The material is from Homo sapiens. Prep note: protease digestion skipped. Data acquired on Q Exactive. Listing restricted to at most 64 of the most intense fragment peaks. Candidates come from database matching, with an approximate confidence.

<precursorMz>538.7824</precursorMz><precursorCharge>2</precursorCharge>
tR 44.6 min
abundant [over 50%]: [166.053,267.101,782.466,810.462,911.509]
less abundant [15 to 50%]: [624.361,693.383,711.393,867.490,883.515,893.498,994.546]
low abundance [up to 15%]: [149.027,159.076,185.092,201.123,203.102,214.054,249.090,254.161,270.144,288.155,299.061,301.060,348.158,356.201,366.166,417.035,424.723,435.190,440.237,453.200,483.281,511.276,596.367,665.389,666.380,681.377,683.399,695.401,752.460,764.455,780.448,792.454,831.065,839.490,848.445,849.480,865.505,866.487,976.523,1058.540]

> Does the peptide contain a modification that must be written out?
Yes, this peptide carries oxidation on M9.

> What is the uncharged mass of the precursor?
Subtract 1.00728 from the m/z and multiply the result by 2: 1075.550 Da.

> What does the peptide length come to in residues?
Length: 9 residues.

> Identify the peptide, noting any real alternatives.
- RPWALSVTM[+15.9949], 99%

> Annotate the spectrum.
166.053 -> y1 | 201.123 -> int(LS) | 203.102 -> y2-CH4SO | 249.090 -> y2-H2O | 254.161 -> b2 | 267.101 -> y2 | 270.144 -> int(SVT-H2O) | 288.155 -> int(SVT) | 348.158 -> y3-H2O | 356.201 -> b6^2+ | 366.166 -> y3 | 435.190 -> y4-H2O | 440.237 -> b3 | 453.200 -> y4 | 483.281 -> a4 | 511.276 -> b4 | 596.367 -> a5 | 624.361 -> b5 | 683.399 -> a6 | 693.383 -> b6-H2O | 711.393 -> b6 | 782.466 -> a7 | 792.454 -> b7-H2O | 810.462 -> b7 | 883.515 -> a8 | 893.498 -> b8-H2O | 911.509 -> b8

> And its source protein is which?
Kinesin-like protein KIF22 (KIF22, Q14807), residues 166 to 174.

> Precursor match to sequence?
By calculation the m/z is 538.7815, which means an error of +1.7 ppm.

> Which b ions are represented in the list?
b2, b3, b4, b5, b6, b7 and b8.